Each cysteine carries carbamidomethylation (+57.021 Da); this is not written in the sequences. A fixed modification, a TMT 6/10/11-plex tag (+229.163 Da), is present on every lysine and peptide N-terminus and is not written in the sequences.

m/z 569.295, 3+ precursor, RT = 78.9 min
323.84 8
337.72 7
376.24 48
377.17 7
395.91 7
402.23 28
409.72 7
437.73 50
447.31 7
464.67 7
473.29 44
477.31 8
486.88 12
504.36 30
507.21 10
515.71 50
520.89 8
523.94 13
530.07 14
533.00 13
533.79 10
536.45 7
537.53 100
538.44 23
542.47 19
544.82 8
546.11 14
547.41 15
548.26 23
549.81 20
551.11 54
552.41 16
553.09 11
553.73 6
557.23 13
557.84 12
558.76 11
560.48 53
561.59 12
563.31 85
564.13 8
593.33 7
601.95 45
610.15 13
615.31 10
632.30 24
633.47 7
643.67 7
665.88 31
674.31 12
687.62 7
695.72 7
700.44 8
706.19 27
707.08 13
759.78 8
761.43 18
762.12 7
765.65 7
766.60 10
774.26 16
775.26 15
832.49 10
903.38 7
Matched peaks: 337.72 is b3^2 | 376.24 is y1 | 377.17 is y1 iso1 | 402.23 is b4^2 | 437.73 is b5^2 | 473.29 is b6^2 | 504.36 is y2 | 537.53 is b7^2 | 563.31 is precursor-H2O^3 | 601.95 is b8^2 | 632.30 is y3 | 633.47 is y3 iso1 | 665.88 is b9^2 | 674.31 is b3 | 761.43 is y4 | 832.49 is y5 | 903.38 is y6
Ranking:
1. CFHEAAEQQK: very strong
Modified residues: only the fixed ones
Molecular formula: C68[13C]8H118N18[15N]2O22S
Matched intensity: 46%
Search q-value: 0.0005
Protein's organism: Rattus norvegicus
Precursor neutral mass: 1704.863 Da
Order not shown by the fragments: C1-H3

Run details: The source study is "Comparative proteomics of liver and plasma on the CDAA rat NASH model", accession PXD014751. The sample was sourced from Rattus norvegicus. Sample details: strain: Han Wistar (RjHan:WI); time: 12 weeks on diet; diet: CDAA and CSAA animals mixed in one TMT plex. Enzymatic digestion was performed using trypsin. Mass spectrometer: Orbitrap Fusion Lumos. Fragmentation method: CID. The fragment scans are low resolution (about ±0.5 m/z).